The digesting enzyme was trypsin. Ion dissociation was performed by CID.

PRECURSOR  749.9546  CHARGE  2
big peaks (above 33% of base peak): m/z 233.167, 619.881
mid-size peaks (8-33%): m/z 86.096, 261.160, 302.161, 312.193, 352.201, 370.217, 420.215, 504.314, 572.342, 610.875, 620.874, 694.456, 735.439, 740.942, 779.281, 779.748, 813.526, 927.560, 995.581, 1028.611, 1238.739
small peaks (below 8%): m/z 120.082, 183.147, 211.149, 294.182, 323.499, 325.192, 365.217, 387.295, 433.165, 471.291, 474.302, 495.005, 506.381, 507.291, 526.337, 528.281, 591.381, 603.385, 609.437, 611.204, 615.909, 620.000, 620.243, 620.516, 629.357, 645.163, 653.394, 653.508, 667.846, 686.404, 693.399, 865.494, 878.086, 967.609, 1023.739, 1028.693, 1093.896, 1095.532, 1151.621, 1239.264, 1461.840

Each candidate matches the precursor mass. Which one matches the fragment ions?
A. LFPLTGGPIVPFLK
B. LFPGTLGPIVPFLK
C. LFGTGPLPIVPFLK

A: LFPLTGGPIVPFLK. Match counts for b and y ions: 12 for A, 8 for B and 7 for C.

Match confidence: confident, 99%
Ion assignments:
- 86.096: imm(L/I)
- 120.082: imm(F)
- 233.167: a2
- 261.160: b2
- 294.182: internal PLT-H2O
- 312.193: internal PLT
- 471.291: b4
- 504.314: y4
- 572.342: b5
- 603.385: y5
- 610.875: y12-H2O++
- 619.881: y12++
- 629.357: b6
- 693.399: y13++
- 740.942: p-H2O++
- 813.526: y7
- 927.560: y9
- 995.581: b10
- 1028.611: y10
- 1238.739: y12